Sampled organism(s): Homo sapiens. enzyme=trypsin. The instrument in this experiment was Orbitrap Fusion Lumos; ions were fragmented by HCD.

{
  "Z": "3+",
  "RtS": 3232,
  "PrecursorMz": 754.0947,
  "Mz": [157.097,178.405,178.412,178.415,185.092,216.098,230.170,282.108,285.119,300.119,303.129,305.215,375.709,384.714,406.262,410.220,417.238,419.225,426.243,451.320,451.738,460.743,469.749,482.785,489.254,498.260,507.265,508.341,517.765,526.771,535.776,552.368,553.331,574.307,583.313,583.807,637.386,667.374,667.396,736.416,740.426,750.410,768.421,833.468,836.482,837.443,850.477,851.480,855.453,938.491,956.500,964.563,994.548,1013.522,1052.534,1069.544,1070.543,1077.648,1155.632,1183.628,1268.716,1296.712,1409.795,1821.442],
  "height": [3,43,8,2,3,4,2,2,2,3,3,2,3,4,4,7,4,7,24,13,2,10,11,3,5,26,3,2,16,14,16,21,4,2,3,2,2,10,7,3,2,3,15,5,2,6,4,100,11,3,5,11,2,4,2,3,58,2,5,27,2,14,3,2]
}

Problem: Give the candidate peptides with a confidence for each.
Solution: [+304.2071]-TFNTSTGGLLLPSDTK[+304.2071] (confidence 0.99)

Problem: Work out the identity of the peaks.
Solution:
851.480  y5
1070.543  b8
1183.628  b9
426.243  y5++
552.368  y2
768.421  b4
1296.712  b10
451.320  y1
964.563  y6
855.453  b5
667.374  b3
667.396  y3
837.443  b5-H2O
956.500  b6
833.468  y5-H2O
1155.632  a9
553.331  b2
216.098  internal NT
406.262  b1
1013.522  b7
417.238  y5-H2O++
1409.795  b11
300.119  internal PSD
157.097  internal PS-CO
736.416  y4-H2O
482.785  y6++
938.491  b6-H2O
750.410  b4-H2O
303.129  internal NTS
185.092  internal PS
305.215  intact tag
1077.648  y7
1052.534  b8-H2O
740.426  a4
282.108  internal PSD-H2O
285.119  internal NTS-H2O
1268.716  a10

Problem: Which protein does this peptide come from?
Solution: X-ray repair cross-complementing protein 6 (XRCC6, P12956), residues 302 to 317.

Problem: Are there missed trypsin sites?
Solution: It has none.